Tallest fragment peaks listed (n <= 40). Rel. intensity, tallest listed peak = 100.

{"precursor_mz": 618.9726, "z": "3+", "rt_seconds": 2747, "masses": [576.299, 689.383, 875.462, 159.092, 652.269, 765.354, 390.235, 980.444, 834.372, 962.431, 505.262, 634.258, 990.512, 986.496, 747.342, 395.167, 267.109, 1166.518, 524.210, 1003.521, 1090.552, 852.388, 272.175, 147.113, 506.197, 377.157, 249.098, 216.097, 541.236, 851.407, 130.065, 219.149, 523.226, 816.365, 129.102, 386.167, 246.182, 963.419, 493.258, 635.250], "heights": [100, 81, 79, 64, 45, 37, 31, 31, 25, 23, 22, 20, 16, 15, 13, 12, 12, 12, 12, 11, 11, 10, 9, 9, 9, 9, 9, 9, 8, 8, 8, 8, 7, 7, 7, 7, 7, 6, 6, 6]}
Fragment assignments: y1 = 147.113; y2 = 246.182; y4 = 390.235; y5 = 505.262; y6 = 576.299; y7 = 689.383; y8 = 875.462; y9 = 1003.521; y10 = 1090.552; b2 = 267.109; b3 = 395.167; b4 = 524.210; b5 = 652.269; b6 = 765.354; b7 = 852.388; b8 = 980.444; b9 = 1166.518; y1-H2O = 129.102; y9-NH3 = 986.496; y9-H2O^2 = 493.258; b2-H2O = 249.098; b3-H2O = 377.157; b4-H2O = 506.197; b5-H2O = 634.258; b6-H2O = 747.342; b7-H2O = 834.372; b8-H2O = 962.431; b8-NH3 = 963.419; SQ internal = 216.097; QEQ internal = 386.167; HQEQ internal = 523.226; immonium W = 159.092
Candidate: EHQEQLSQWIADGSVK
Estimated confidence: 0.99
Runners-up: -
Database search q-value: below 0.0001
Order not fixed by the main ion series: E1-H2, G13-S14

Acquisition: Species sampled: Sordaria macrospora. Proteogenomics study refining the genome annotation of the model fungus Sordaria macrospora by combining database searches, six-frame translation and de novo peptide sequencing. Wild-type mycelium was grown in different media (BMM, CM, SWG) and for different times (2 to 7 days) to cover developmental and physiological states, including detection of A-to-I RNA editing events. Conditions of this sample: strain: R19027 (wild type); genotype: wild type; genome: PRJNA391581; material: mycelium; time: 7 days; medium: BMM liquid medium; method: trypsin digestion, pH 8. Proteolysis: trypsin.